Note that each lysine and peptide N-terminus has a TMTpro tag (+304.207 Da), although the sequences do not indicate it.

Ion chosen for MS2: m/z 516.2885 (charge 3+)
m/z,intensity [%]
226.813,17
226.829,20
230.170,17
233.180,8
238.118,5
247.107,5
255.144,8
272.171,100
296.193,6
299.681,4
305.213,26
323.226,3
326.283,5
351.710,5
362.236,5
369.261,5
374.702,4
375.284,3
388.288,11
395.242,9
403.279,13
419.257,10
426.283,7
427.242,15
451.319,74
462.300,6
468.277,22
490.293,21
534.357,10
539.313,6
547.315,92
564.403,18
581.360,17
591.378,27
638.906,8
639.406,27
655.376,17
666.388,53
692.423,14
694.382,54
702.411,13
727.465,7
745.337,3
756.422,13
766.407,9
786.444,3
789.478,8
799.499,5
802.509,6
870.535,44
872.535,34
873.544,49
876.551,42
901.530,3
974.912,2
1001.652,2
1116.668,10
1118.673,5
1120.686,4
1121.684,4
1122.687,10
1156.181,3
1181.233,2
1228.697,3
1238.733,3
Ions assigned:
451.32	y1 +K
299.68	y2²⁺ +M[Oxidation]
655.38	y3 +G
756.42	y4 +T
427.24	y5²⁺ +P
362.24	b1 +G
419.26	b2 +G
490.29	b3 +A
547.32	b4 +G
694.38	b5 +F
534.36	y2-CH4SO
591.38	y3-CH4SO
692.42	y4-CH4SO
789.48	y5-CH4SO
395.24	y5-CH4SO²⁺
462.30	a3
666.39	a5
305.21	tag ion
Leading candidate: GGAGFPTGM[Oxidation]K
Chance of being right: 99%
Chemical formula: C56[13C]14H113N13[15N]4O19S
Calculated mass: 1545.8470 Da
Precursor error: -2.2 ppm
Explained intensity: 43%
Cleavages seen: 9 of 9
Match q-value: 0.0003
Precursor neutral mass: 1545.844 Da
Stretches of unproven order: none

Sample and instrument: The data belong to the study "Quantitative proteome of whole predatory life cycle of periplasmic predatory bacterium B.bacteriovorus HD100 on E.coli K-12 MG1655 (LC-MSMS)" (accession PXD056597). In terms of species, the sample is from Bdellovibrio bacteriovorus HD100. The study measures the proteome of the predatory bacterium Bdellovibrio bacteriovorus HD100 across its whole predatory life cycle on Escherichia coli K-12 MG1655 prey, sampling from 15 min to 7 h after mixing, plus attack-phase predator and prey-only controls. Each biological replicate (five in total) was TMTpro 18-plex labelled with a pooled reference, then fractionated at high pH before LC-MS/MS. Sample details: strain: HD100 and K-12 MG1655; material: cell pellet; genotype: wild type; medium: Ca/HEPES buffer. The sample was digested using trypsin. Data were collected on Orbitrap Fusion Lumos.